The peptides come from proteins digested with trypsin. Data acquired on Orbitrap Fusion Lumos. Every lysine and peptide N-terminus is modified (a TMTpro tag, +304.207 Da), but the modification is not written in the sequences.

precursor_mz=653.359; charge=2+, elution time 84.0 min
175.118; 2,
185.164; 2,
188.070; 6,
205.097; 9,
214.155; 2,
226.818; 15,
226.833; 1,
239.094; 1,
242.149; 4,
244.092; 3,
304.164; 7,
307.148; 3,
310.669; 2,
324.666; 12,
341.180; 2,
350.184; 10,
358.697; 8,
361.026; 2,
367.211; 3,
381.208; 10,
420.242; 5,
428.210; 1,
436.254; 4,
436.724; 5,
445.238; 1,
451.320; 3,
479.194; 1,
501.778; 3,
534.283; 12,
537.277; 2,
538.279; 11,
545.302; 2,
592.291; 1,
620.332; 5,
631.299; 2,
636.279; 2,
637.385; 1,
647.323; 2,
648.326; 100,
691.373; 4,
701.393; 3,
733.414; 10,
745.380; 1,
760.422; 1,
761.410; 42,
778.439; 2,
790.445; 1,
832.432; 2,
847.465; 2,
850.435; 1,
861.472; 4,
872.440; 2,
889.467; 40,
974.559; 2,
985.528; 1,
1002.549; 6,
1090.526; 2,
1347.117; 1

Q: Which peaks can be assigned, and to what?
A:
mz,ion
205.10,y1 +W
304.16,y2 +V
545.30,y4 +QL
420.24,b1 +D
534.28,b2 +N
648.33,b3 +N
761.41,b4 +I
889.47,b5 +Q
1002.55,b6 +L
631.30,b3-NH3
872.44,b5-NH3
985.53,b6-NH3
620.33,a3
733.41,a4
861.47,a5
974.56,a6
214.16,int IQ-CO
242.15,int IQ

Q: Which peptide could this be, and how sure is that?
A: DNNIQLVW 99%
Probable co-eluting peptide: MPSAVGYQPTLAEEMGVLQER (4+, m/z 653.34): y1 175.12, b4 691.37, y6 701.39, b5 790.45, y7 832.43, b6 847.47